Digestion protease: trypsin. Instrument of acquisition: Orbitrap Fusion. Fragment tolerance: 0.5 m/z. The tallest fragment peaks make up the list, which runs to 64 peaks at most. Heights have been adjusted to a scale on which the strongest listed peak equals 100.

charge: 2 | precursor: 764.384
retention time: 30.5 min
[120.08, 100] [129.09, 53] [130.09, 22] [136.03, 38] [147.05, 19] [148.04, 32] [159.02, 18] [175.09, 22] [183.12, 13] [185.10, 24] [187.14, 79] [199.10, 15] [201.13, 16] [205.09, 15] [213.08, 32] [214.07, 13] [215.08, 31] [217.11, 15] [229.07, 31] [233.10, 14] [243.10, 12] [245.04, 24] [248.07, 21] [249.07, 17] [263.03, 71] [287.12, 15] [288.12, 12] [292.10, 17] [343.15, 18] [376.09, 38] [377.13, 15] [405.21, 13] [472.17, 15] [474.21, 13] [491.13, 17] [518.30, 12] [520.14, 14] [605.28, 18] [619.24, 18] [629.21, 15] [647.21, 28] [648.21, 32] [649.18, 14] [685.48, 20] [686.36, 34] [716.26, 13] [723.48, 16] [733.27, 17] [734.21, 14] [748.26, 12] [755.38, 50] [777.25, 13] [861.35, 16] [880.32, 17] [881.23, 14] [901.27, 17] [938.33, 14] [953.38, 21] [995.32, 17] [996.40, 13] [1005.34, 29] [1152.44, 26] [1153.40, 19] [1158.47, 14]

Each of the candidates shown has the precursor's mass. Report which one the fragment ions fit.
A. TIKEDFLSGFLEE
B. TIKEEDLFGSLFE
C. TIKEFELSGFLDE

C (TIKEFELSGFLDE). Matched b and y ions stand at 5 for A, 5 for B and 11 for C.

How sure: 99%
Fragment annotation:
m/z 120.08: imm. F
m/z 148.04: y1
m/z 187.14: a2
m/z 215.08: b2
m/z 245.04: y2-H2O
m/z 263.03: y2
m/z 343.15: b3
m/z 376.09: y3
m/z 472.17: b4
m/z 619.24: b5
m/z 748.26: b6
m/z 755.38: precursor-H2O++
m/z 861.35: b7
m/z 1005.34: b9
m/z 1152.44: b10
m/z 1153.40: b10 isotope